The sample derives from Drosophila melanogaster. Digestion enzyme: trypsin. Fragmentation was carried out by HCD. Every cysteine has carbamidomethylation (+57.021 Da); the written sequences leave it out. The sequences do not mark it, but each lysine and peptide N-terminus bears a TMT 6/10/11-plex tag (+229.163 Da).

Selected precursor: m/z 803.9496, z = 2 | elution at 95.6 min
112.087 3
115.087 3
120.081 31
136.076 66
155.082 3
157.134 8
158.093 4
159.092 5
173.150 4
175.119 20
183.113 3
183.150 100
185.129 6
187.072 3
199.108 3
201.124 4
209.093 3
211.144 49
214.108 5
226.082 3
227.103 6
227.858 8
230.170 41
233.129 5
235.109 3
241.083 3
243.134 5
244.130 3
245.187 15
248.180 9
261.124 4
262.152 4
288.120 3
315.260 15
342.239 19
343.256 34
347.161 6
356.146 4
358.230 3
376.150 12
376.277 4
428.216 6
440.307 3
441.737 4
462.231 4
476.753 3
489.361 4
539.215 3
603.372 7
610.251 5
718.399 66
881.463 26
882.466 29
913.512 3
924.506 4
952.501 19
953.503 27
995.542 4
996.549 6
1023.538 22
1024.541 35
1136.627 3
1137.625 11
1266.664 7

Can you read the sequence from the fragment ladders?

Precursor record: m/z 803.9496 | charge 2+ | neutral mass 1605.885 Da.

Take a proton (1.007) as the start and read the b series from the N-terminus:
b1 343.256: +342.249 = L/I with the terminal +229.16
b2 440.307: +97.051 = P
b3 603.372: +163.065 = Y
b4 718.399: +115.027 = D
b5 881.463: +163.064 = Y
b6 952.501: +71.038 = A
b7 1023.538: +71.037 = A
b8 1136.627: +113.089 = L/I
Step from the final b ion to the whole peptide (MH+ - H2O): 452.25 = a gap, left open

These singly charged ions give only part of the sequence: LPYDYAAL<452.25>. I and L are not distinguished.

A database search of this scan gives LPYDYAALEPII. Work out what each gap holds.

Gap 452.25 -> EPII (452.263)
The peptide's calculated mass is 1605.886 Da.

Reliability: confident, 99%
Ion assignments:
136.076 → imm(Y)
230.170 → intact tag
245.187 → y2+
315.260 → a1+
342.239 → y3+
343.256 → b1+
376.150 → int PYD
440.307 → b2+
539.215 → int PYDY
603.372 → b3+
610.251 → int PYDYA
718.399 → b4+
881.463 → b5+
882.466 → b5+ iso1
924.506 → a6+
952.501 → b6+
995.542 → a7+
1023.538 → b7+
1136.627 → b8+